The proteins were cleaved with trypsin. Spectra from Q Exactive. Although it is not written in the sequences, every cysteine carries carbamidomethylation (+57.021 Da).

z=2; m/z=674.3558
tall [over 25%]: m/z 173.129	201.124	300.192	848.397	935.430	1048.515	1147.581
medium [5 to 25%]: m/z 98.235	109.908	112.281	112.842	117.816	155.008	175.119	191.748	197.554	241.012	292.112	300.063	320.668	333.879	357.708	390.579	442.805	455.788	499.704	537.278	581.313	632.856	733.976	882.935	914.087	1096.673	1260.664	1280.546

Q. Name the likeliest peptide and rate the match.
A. TVVLSSSHAYQR (very high)

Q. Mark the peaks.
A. 175.119 y1, 537.278 y4, 848.397 y7, 935.430 y8, 1048.515 y9, 1147.581 y10, 201.124 b2, 300.192 b3, 173.129 a2

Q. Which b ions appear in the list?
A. b2 and b3.

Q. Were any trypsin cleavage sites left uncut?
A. No, none.

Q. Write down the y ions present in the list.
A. y1, y4, y7, y8, y9 and y10.